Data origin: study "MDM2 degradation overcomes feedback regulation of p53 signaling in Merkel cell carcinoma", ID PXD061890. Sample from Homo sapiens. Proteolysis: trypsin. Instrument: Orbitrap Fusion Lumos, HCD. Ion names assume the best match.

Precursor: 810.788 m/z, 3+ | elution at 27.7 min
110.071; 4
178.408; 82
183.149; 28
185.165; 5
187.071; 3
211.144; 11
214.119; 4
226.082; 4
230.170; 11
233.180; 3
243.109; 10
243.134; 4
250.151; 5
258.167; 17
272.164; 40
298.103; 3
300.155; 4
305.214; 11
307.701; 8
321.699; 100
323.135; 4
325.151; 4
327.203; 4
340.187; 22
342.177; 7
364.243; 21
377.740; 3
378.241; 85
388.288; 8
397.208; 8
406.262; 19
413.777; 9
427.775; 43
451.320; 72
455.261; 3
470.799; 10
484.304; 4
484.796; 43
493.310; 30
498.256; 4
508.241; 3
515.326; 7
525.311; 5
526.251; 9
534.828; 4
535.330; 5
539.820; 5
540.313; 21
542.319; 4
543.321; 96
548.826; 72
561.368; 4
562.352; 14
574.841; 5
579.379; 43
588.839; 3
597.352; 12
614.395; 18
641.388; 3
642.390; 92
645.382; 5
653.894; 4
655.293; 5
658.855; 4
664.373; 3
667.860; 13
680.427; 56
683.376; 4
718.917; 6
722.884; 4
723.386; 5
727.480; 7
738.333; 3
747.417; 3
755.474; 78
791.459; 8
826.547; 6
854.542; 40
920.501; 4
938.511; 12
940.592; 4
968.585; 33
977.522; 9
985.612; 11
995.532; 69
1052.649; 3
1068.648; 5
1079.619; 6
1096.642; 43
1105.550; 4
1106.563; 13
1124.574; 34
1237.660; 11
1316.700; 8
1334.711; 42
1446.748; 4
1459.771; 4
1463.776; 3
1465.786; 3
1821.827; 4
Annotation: b3++ = 321.699, b2 = 543.321, b3 = 642.390, b4++ = 378.241, b4 = 755.474, y1 = 451.320, b7++ = 548.826, y6 = 995.532, y3 = 680.427, b7 = 1096.642, b5++ = 427.775, b6++ = 484.796, y2 = 579.379, y9 = 1334.711, b5 = 854.542, b2++ = 272.164, y7 = 1124.574, b6 = 968.585, int. PL-CO = 183.149, int. PLE = 340.187, b7-NH3++ = 540.313, b1 = 406.262, a3 = 614.395, y2-NH3 = 562.352, y9++ = 667.860, y7-H2O = 1106.563, b8++ = 597.352, y5 = 938.511, int. PL = 211.144, intact tag = 305.214, y8 = 1237.660, int. NQ = 243.109, y6-H2O = 977.522, int. PLEGE = 526.251, int. PLEG = 397.208, y9-H2O = 1316.700, y4-H2O = 791.459, a4 = 727.480, a2 = 515.326, int. VNQ = 342.177, a5 = 826.547, b7-NH3 = 1079.619, int. PLEGEE = 655.293, b7-H2O++ = 539.820, b2-H2O = 525.311, y10-H2O++ iso1 = 723.386, b9-NH3++ = 645.382, a7 = 1068.648, y2-H2O = 561.368, y5-H2O = 920.501, y10-H2O++ = 722.884, int. VN = 214.119, int. LEG = 300.155, b9++ = 653.894, int. LE = 243.134, int. IVN = 327.203, y9-H2O++ = 658.855, immonium H = 110.071, a6 = 940.592, int. IVNQ = 455.261, b8-NH3++ = 588.839, int. EG = 187.071
Matches: {"(tmtpro)-THVIVNQPLEGEETQK(tmtpro)": 0.99}
PTMs: a TMTpro tag on the N-terminus and a TMTpro tag on K16; Calculated monoisotopic mass: 2429.3411 Da; Bond coverage: 14 of 15; From protein: Very large A-kinase anchor protein (CRYBG3, Q68DQ2); Protein positions: 2949-2964; Species: Homo sapiens; Stretches of unproven order: none